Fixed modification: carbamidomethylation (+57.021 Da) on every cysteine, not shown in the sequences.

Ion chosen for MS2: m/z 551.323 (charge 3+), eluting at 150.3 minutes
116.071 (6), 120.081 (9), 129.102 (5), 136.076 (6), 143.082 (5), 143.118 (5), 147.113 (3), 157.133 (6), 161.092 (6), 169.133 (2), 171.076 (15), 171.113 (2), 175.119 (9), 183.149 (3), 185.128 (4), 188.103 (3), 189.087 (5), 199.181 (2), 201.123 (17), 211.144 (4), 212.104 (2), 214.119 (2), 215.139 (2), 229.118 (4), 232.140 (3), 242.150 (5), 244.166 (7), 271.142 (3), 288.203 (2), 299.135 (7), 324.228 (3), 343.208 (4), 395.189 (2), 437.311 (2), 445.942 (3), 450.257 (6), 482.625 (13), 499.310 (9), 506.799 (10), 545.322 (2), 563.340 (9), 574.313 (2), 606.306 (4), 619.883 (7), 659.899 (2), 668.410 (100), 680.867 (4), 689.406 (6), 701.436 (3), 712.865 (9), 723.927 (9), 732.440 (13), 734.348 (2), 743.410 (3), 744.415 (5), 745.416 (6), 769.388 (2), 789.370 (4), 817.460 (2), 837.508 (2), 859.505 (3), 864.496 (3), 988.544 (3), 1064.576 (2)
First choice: STQPLLLLTADRPAR, 99%
PTMs: none
Formula: C72H126N22O22
Share of listed intensity explained: 56%
Bonds covered: 9 of 14
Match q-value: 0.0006
Order not fixed by the main ion series: S1-T2, L8-D11, P13-A14
Assignments:
161.092	a2
171.076	b2-18
175.119	y1
183.149	internal-PL-28
189.087	b2
211.144	internal-PL
215.139	internal-LT
299.135	b3-18
324.228	internal-PLL
343.208	y3
437.311	internal-PLLL
445.942	y12(3+)
450.257	y8(2+)
499.310	y4
506.799	y9(2+)
545.322	precursor-18(3+)
563.340	y10(2+)
619.883	y11(2+)
659.899	y12-17(2+)
668.410	y12(2+)
723.927	y13-17(2+)
732.440	y13(2+)
769.388	y7-17

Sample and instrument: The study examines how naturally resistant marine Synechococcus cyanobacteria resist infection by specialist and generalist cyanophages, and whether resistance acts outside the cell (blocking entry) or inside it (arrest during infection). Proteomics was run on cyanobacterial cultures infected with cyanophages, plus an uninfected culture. The sample: organism: Synechococcus; treatment: cyanophage infection. Digestion was done with trypsin. Fragmentation: HCD; instrument: Q Exactive.